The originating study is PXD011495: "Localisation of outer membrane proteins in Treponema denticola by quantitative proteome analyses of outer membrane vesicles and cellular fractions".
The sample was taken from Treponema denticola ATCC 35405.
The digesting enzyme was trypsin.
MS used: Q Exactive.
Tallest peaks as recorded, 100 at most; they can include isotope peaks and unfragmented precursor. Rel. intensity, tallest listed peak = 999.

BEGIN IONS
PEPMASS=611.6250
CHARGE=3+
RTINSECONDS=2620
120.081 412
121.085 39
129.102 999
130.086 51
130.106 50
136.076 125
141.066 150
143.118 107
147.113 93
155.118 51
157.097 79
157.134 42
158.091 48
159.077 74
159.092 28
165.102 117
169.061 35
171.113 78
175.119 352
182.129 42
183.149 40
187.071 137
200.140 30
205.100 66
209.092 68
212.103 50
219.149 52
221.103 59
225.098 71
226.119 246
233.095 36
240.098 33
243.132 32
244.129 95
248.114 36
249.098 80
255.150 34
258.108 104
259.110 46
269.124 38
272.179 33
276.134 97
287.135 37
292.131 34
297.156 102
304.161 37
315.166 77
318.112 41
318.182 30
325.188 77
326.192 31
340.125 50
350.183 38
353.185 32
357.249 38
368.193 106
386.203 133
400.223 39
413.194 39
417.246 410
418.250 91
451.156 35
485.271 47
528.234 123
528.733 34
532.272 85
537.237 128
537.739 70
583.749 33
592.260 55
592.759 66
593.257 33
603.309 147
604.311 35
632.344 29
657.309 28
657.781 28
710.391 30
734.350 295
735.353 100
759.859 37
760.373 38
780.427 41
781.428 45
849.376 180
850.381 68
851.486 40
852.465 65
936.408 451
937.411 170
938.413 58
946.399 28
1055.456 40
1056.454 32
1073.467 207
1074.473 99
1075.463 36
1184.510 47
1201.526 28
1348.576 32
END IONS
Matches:
- ADKAVFQHSDMADLER, probability 99%
Modified residues: none | Formula: C77H121N23O27S | Calculated mass: 1831.8523 Da | Explained intensity: 60% | Backbone bonds with an ion: 14 of 15 | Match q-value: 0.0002 | Protein: 8-amino-7-oxononanoate synthase (TDE_2194, Q73KM3) | Species: Treponema denticola | Order not shown by the fragments: A1-D2
Identified fragments:
120.081  Imm-F
121.085  Imm-F 13C
143.118  int. AV-CO
158.091  y1-NH3
159.077  a2
169.061  b2-H2O
171.113  int. AV
175.119  y1
187.071  b2
200.140  int. KA
225.098  int. HS
243.132  int. LE
244.129  int. DK
276.134  int. FQ
287.135  y2-NH3
297.156  b3-H2O
304.161  y2
315.166  b3
318.112  int. DMA
318.182  int. AVF
340.125  int. HSD
368.193  b4-H2O
386.203  b4
400.223  y3-NH3
413.194  int. FQH
417.246  y3
418.250  y3 13C
485.271  b5
528.234  y9-H2O²⁺
528.733  y9-H2O²⁺ 13C
532.272  y4
537.237  y9²⁺
537.739  y9²⁺ 13C
592.260  y10-H2O²⁺
592.759  y10-NH3²⁺
593.257  y10-NH3²⁺ 13C
603.309  y5
604.311  y5 13C
632.344  b6
734.350  y6
735.353  y6 13C
759.859  y13²⁺
849.376  y7
850.381  y7 13C
936.408  y8
937.411  y8 13C
938.413  y8 13C2
1055.456  y9-H2O
1056.454  y9-H2O 13C
1073.467  y9
1074.473  y9 13C
1184.510  y10-NH3
1201.526  y10